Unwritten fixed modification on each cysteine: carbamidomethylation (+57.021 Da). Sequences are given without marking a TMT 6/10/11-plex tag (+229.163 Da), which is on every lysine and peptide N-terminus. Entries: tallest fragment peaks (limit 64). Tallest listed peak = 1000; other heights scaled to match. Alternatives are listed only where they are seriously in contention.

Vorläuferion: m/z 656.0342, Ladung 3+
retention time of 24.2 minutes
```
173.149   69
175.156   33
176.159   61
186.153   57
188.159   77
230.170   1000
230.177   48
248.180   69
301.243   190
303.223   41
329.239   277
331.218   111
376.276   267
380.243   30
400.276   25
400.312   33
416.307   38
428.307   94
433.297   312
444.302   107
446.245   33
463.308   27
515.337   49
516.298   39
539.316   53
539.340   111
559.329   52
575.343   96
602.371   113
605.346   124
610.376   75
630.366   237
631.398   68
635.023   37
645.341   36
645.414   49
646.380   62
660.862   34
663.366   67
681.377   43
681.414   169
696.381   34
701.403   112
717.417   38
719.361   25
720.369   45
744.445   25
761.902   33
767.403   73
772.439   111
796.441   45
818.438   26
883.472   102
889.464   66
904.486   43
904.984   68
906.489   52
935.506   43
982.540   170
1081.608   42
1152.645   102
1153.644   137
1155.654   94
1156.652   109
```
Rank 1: TLMAAGDKDGDGK (prob. 99%)
Formula: C75[13C]12H147N18[15N]3O27S
Theoretical neutral mass: 1965.0810 Da
Precursor error: -0.1 ppm
Bonds covered: 10 of 12
Source protein: Parvalbumin alpha (Pvalb, P02625)
Precursor neutral mass: 1965.081 Da
Identified fragments: 230.17 tag ion | 433.30 y2 | 376.28 y1 | 605.35 y4 | 331.22 b1 | 444.30 b2 | 575.34 b3 | 767.40 b11^2+ | 889.46 b7 | 646.38 b4 | 539.32 y6^2+ | 720.37 y5 | 681.38 b9^2+ | 303.22 a1 | 717.42 b5 | 416.31 a2 | 645.34 internal GDKD | 660.86 y9^2+ | 696.38 y10^2+ | 761.90 y11^2+ | 818.44 y12^2+

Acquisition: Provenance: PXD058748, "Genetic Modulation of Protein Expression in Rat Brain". The sample was sourced from Rattus norvegicus. The proteins had been digested by trypsin. Recorded with HCD fragmentation (instrument: Orbitrap Fusion).